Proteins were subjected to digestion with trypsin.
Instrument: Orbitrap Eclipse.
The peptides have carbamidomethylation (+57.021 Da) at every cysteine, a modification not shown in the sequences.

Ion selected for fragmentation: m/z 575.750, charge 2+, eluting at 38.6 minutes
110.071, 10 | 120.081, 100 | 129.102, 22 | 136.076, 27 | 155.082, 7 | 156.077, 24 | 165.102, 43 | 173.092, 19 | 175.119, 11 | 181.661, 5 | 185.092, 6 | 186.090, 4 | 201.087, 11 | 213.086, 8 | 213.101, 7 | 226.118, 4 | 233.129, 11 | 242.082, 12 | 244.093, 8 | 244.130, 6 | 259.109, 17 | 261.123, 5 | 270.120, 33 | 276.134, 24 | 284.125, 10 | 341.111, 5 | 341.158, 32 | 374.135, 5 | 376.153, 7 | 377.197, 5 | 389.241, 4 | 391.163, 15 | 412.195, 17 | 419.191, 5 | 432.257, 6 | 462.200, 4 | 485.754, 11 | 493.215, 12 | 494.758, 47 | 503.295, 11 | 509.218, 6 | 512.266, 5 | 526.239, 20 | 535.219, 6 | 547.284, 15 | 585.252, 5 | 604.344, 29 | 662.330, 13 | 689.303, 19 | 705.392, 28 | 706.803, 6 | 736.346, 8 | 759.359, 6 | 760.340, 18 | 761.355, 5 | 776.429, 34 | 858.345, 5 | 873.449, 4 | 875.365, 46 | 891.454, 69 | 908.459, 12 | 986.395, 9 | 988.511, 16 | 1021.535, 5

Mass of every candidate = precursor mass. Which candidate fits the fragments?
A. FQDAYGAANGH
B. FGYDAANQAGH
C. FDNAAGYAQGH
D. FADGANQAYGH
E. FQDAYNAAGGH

Option E, FQDAYNAAGGH. b and y ions with a match: 9 for A, 4 for B, 4 for C, 6 for D and 12 for E.

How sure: high
Fragment assignments: 110.071 (imm H), 120.081 (imm F), 136.076 (imm Y), 156.077 (y1), 213.101 (y2), 244.093 (QD internal), 259.109 (b2-17), 270.120 (y3), 276.134 (b2), 341.158 (y4), 374.135 (b3-17), 391.163 (b3), 412.195 (y5), 462.200 (b4), 493.215 (y10-18^2), 526.239 (y6), 689.303 (y7), 760.340 (y8), 858.345 (y9-17), 875.365 (y9), 986.395 (y10-17)